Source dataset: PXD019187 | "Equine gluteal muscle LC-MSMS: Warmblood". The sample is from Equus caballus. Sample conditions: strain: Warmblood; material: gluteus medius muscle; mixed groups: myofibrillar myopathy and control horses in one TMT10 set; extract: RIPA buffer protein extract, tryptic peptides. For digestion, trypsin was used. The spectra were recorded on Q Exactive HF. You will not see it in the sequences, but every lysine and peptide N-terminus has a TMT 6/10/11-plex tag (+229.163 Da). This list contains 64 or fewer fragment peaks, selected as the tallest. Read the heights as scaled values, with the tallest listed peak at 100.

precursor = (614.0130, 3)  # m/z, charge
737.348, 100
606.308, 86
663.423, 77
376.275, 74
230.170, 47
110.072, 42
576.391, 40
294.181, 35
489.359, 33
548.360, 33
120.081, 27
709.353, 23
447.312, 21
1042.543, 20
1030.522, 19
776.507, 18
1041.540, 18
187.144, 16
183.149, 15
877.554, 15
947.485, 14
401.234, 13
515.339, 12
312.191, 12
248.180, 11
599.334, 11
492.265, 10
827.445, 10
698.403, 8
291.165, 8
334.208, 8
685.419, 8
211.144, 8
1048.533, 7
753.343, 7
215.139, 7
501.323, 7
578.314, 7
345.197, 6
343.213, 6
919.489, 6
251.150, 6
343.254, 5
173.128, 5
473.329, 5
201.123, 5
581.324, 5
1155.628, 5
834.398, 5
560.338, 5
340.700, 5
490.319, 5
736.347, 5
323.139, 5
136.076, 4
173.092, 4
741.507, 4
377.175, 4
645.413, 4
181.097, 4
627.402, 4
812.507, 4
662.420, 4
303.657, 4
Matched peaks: immonium F = 120.081 | cleaved tag = 230.170 | int(PLT-H2O) = 294.181 | int(PLT) = 312.191 | b1+ = 345.197 | y1+ = 376.275 | y2+ = 489.359 | b2+ = 492.265 | y3+ = 576.391 | a3+ = 578.314 | b3+ = 606.308 | y4-H2O+ = 645.413 | y4+ = 663.423 | b4+ = 753.343 | y5+ = 776.507 | y6+ = 877.554
Best hit: DFNM[Oxidation]PLTISSLK 99%
PTMs: oxidation on M4
Elemental formula: C77[13C]8H140N16[15N]2O24S
Calculated monoisotopic mass: 1839.0218 Da
Matched intensity: 47%
Probably mixed in: GNPTVEVDLHTAK, 3+, precursor 613.68. Ions: b2+ = 401.234 | y2+ = 447.312 | y3+ = 548.360 | b4+ = 599.334 | y4+ = 685.419 | b5+ = 698.403 | b6+ = 827.445 | b8+ = 1041.540